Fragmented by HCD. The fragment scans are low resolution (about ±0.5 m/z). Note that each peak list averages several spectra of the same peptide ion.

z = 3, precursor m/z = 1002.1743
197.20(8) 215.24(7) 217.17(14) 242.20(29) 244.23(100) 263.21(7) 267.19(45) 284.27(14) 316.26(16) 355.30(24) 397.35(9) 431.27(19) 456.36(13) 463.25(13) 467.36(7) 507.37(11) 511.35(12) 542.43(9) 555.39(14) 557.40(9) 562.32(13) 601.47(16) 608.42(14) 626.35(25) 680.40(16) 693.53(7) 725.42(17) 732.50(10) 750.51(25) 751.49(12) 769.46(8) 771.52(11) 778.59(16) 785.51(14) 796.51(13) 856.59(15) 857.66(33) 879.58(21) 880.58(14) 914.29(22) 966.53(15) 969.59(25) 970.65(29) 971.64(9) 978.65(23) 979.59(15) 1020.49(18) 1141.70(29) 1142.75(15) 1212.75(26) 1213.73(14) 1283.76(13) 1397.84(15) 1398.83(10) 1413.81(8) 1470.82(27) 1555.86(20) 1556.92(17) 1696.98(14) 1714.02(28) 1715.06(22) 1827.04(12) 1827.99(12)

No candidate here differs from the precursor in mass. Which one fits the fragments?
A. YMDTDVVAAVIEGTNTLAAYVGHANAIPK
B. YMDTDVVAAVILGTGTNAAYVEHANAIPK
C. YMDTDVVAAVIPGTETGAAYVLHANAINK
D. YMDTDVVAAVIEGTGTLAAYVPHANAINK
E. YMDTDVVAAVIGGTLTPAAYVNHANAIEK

The answer is B, YMDTDVVAAVILGTGTNAAYVEHANAIPK.

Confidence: 99%
Marked peaks: 244.23 [y2] | 267.19 [a2] | 511.35 [b4] | 542.43 [y5] | 626.35 [b5] | 725.42 [b6] | 732.50 [y7-H2O] | 750.51 [y7] | 751.49 [y7 13C] | 769.46 [y15-H2O++] | 778.59 [y15++] | 857.66 [y17++] | 879.58 [y8] | 880.58 [y8 13C] | 914.29 [y18++] | 966.53 [b9] | 970.65 [y19++] | 978.65 [y9] | 979.59 [y9 13C] | 1020.49 [y20++] | 1141.70 [y10] | 1142.75 [y10 13C] | 1212.75 [y11] | 1213.73 [y11 13C] | 1283.76 [y12] | 1397.84 [y13] | 1398.83 [y13 13C] | 1555.86 [y15] | 1556.92 [y15 13C] | 1714.02 [y17] | 1715.06 [y17 13C] | 1827.04 [y18] | 1827.99 [y18 13C]